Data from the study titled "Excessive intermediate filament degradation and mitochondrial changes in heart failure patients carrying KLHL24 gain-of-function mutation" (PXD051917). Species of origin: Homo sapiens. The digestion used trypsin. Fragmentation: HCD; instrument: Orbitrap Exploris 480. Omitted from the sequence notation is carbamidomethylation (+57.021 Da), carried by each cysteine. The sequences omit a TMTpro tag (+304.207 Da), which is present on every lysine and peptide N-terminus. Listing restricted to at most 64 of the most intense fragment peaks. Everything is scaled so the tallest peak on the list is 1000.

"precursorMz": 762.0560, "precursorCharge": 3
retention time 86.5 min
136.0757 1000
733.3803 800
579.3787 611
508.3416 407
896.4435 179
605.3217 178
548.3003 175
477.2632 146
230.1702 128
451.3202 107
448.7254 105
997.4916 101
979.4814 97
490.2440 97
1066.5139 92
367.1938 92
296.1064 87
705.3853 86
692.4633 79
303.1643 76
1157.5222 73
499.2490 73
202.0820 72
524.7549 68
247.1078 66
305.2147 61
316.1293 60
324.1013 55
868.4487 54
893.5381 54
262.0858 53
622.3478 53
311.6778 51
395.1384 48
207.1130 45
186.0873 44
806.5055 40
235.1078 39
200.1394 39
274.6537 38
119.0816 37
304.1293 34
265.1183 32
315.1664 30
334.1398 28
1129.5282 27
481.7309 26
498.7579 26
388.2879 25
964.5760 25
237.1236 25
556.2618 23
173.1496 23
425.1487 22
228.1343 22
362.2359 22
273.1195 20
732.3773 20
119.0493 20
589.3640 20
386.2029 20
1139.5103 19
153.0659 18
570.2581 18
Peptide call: GDAGQYTCYASNIAGK
Posterior probability: 99%
Elemental formula: C86[13C]14H156N22[15N]4O32S | Precursor error: +0.5 ppm | Share of listed intensity explained: 80% | Bond coverage: 15 of 15 | Protein's organism: Homo sapiens | Neutral mass: 2283.146 Da | Order taken from the database: none
Matched peaks: 136.0757 (imm Y), 733.3803 (b5), 579.3787 (y3), 508.3416 (y2), 896.4435 (b6), 605.3217 (b4), 548.3003 (b3), 477.2632 (b2), 451.3202 (y1), 997.4916 (b7), 979.4814 (b7-H2O), 296.1064 (CY-CO internal), 705.3853 (a5), 692.4633 (y4), 1157.5222 (b8), 202.0820 (SN internal), 247.1078 (YT-H2O internal), 305.2147 (whole tag), 324.1013 (CY internal), 868.4487 (a6), 893.5381 (y6), 262.0858 (TC internal), 395.1384 (CYA internal), 207.1130 (YA-CO internal), 186.0873 (GQ internal), 806.5055 (y5), 235.1078 (YA internal), 200.1394 (NI-CO internal), 265.1183 (YT internal), 315.1664 (SNI internal), 1129.5282 (a8), 964.5760 (y7), 237.1236 (YT-CO internal), 425.1487 (YTC internal), 228.1343 (NI internal), 362.2359 (b1), 273.1195 (ASN internal), 386.2029 (ASNI internal), 1139.5103 (b8-H2O)